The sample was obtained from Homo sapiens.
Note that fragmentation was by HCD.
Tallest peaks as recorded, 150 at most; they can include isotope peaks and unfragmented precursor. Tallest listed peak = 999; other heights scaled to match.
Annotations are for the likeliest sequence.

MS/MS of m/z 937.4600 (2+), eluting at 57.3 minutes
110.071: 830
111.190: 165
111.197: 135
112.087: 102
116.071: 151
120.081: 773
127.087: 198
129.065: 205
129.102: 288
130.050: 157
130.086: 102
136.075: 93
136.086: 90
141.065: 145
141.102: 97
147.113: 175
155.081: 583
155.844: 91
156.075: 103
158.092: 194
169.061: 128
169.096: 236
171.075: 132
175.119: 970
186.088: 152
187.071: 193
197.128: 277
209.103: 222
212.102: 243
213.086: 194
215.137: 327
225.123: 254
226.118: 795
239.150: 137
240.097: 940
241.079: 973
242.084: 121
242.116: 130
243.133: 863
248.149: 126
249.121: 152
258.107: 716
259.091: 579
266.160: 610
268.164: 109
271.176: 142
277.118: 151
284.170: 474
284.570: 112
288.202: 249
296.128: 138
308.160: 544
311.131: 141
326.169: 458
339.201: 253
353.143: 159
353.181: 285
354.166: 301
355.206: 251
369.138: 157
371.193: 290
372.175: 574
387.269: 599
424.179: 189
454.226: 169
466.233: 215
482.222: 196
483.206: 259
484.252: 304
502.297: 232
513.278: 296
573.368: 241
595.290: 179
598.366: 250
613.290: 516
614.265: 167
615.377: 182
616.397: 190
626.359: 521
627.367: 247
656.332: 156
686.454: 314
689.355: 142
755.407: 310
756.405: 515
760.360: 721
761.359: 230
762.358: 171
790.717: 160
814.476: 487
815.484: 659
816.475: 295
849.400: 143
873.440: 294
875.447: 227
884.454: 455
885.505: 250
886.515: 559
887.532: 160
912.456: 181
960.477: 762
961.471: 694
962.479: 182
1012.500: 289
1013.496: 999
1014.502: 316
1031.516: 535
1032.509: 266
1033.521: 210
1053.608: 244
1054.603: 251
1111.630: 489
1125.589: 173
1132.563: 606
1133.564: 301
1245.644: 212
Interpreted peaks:
m/z 147.11: y(1) +K
m/z 284.17: y(2) +H
m/z 355.21: y(3) +A
m/z 484.25: y(4) +E
m/z 613.29: y(5) +E
m/z 760.36: y(6) +F
m/z 873.44: y(7) +L
m/z 960.48: y(8) +S
m/z 1031.52: y(9) +A
m/z 1132.56: y(10) +T
m/z 1245.64: y(11) +L
m/z 258.11: b(2) +QE
m/z 371.19: b(3) +L
m/z 129.10: y(1)-H2O
m/z 130.09: y(1)-NH3
m/z 266.16: y(2)-H2O
m/z 466.23: y(4)-H2O
m/z 595.29: y(5)-H2O
m/z 1013.50: y(9)-H2O
m/z 240.10: b(2)-H2O
m/z 241.08: b(2)-NH3
m/z 353.18: b(3)-H2O
m/z 354.17: b(3)-NH3
m/z 482.22: b(4)-H2O
m/z 483.21: b(4)-NH3
m/z 372.18: ELE internal
m/z 110.07: immonium H
m/z 120.08: immonium F
m/z 242.08: b(2)-NH3 13C
m/z 761.36: y(6) 13C
m/z 762.36: y(6) 13C2
m/z 1014.50: y(9)-H2O 13C
m/z 1133.56: y(10) 13C
Peptide call: QELEELTASLFEEAHK
Confidence: 0.99
Modified residues: none
Elemental formula: C82H128N20O30
Precursor mass error: -2.7 ppm
Explained intensity: 39%
Cleavages seen: 13 of 15